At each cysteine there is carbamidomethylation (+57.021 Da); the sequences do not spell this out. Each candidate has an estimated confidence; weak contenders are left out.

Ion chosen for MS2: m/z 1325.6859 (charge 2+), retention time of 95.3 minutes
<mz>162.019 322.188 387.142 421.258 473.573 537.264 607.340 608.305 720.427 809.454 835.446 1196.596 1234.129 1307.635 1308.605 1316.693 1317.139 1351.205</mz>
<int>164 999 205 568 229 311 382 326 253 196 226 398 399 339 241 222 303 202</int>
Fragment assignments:
322.19 b_3 +LAH
421.26 b_4 +V
607.34 b_5 +W
720.43 b_6 +L
835.45 b_7 +D
1316.69 prec-H2O(2+)
ID: LAHVWLDEYKEQYFSLRPDLK
Certainty: good
Alternative assignments: none found
Mods: none; Chemical formula: C125H184N30O34; Precursor error: -0.7 ppm; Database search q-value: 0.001; Protein's organism: Homo sapiens; Stretches of unproven order: L1-H3, E8-K21

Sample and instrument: Organism(s): Homo sapiens. Conditions of this sample: material: retinal pigment epithelium, organelle-enriched fraction; clinical group: no AMD (Minnesota Grading System stage 1). Proteins were cut into peptides with trypsin. The mass spectrometer was Orbitrap Fusion Lumos.